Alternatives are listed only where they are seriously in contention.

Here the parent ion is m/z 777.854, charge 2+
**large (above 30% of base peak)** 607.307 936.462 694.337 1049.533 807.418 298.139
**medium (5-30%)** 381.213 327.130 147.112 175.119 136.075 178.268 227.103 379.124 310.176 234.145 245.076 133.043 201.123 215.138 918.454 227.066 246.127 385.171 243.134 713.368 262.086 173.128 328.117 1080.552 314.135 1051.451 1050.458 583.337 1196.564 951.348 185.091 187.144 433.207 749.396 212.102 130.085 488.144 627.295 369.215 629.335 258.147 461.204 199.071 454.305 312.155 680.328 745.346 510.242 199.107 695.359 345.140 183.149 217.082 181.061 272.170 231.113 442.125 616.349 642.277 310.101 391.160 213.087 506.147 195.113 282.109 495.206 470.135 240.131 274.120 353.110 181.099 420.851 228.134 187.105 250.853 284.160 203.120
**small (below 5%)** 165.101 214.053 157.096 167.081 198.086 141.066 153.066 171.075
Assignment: EDTC[Carbamidomethyl]IELSPEAYK
Probability correct: 99%
PTMs: carbamidomethylation on C4; Explained intensity: 47%; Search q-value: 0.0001; Order not shown by the fragments: E1-D2, T3-C4, P9-E10
Explained peaks: 130.085 y1-NH3, 133.043 Imm-C(cam), 136.075 Imm-Y, 147.112 y1, 217.082 a2, 227.066 b2-H2O, 245.076 b2, 298.139 int. PEA, 310.176 y2, 314.135 int. SPE, 328.117 b3-H2O, 381.213 y3, 385.171 int. SPEA, 461.204 int. PEAY, 488.144 b4-H2O, 506.147 b4, 607.307 y5, 694.337 y6, 807.418 y7, 918.454 y8-H2O, 936.462 y8, 1049.533 y9

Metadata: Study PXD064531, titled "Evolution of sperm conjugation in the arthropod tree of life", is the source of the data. The sample: organism: Cuerna striata; material: spermatostyles (pooled from several males); extract: SDS-PAGE gel slice, in-gel tryptic digest; fraction: gel slice 2. Proteins were proteolysed with trypsin. The spectra were recorded on Orbitrap Fusion Lumos.